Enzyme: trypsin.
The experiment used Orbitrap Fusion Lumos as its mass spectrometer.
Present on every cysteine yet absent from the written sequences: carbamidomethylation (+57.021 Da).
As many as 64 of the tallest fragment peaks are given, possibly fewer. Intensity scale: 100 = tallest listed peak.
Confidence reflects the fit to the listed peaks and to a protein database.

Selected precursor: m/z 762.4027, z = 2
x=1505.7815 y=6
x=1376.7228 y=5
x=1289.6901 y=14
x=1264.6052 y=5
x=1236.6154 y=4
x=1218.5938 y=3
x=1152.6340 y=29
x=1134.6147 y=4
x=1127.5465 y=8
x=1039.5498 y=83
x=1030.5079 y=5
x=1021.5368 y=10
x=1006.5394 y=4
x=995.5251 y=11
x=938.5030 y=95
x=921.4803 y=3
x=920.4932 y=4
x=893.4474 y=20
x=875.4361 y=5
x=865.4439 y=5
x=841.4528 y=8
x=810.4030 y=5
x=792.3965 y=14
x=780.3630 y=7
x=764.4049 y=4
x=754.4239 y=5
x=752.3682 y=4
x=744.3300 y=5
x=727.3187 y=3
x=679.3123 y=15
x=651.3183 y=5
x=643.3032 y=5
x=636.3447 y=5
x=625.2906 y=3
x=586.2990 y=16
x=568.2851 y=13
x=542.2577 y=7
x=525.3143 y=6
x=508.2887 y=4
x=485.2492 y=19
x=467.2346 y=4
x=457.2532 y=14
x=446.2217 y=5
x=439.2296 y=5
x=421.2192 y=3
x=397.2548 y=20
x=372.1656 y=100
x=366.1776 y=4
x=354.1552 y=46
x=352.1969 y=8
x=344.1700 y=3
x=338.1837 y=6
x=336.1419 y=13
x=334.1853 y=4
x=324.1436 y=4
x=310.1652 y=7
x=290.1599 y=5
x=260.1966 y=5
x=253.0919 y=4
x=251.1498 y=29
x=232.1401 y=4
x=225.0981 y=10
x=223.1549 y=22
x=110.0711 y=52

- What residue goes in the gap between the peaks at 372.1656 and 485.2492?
  The step is 113.0836; leucine or isoleucine (L/I) has residue mass 113.0841 and matches it.

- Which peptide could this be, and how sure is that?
  * FSHITPSTQQHLK	confident

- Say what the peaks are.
    372.1656 b3
  938.5030 y8
  1039.5498 y9
  110.0711 immonium H
  354.1552 b3-H2O
  1152.6340 y10
  251.1498 internal-HI
  223.1549 internal-HI-CO
  397.2548 y3
  485.2492 b4
  586.2990 b5
  679.3123 internal-PSTQQH
  457.2532 a4
  1289.6901 y11
  568.2851 b5-H2O
  225.0981 internal-SH
  1021.5368 y9-H2O
  841.4528 y7
  1127.5465 b10
  352.1969 internal-HIT
  542.2577 internal-PSTQQ
  338.1837 internal-SHI
  525.3143 y4
  1264.6052 b11
  439.2296 internal-SHIT
  260.1966 y2
  754.4239 y6
  1376.7228 y12
  636.3447 y5-NH3
  920.4932 y8-H2O
  1236.6154 a11
  752.3682 b7-H2O
  1134.6147 y10-H2O
  334.1853 internal-HIT-H2O
  508.2887 y4-NH3
  467.2346 b4-H2O
  921.4803 y8-NH3
  344.1700 a3

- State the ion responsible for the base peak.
  That's b3 at m/z 372.1656, in other words the first 3 residues (FSH), charge 1+.